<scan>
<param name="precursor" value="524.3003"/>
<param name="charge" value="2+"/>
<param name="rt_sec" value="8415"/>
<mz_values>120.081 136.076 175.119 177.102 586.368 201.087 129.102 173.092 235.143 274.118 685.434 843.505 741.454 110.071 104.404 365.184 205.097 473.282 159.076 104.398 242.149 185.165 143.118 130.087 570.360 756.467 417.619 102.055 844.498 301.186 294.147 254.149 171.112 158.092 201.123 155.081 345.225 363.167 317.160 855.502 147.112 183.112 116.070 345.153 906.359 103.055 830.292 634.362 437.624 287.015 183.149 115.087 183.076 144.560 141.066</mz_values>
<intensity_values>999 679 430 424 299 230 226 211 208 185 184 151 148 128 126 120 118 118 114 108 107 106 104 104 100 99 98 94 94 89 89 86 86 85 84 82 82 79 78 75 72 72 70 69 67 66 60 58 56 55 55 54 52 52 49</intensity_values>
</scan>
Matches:
* GFSAVLQVAR 0.99
Mass error: -1.2 ppm; Explained intensity: 48%; Bonds covered: 7 of 9; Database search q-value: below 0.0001; Species: Bordetella bronchiseptica; Measured neutral mass: 1046.586 Da; Order not fixed by the main ion series: G1-F2, V8-A9
Annotated peaks:
120.081  imm F
141.066  internal SA-H2O
143.118  internal AV-CO
158.092  y1-NH3+
159.076  internal SA
171.112  internal AV
175.119  y1+
177.102  a2+
205.097  b2+
242.149  internal LQ
274.118  b3-H2O+
345.153  b4-H2O+
345.225  y3+
363.167  b4+
473.282  y4+
586.368  y5+
685.434  y6+
756.467  y7+
843.505  y8+

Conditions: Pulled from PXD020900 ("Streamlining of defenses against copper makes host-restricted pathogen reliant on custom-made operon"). This sample is of Bordetella bronchiseptica origin. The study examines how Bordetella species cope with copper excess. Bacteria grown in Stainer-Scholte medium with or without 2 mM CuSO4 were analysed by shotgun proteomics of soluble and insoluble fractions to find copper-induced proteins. French press lysis; ultracentrifugation into soluble and insoluble fractions; short SDS-PAGE stacking, one gel slice per sample, in-gel trypsin digestion; nanoLC C18 500 mm, 170 min gradient; Q Exactive HCD top-15 DDA. Sample details: material: cells; medium: Stainer-Scholte medium. Digestion enzyme: trypsin. The instrument used was Q Exactive.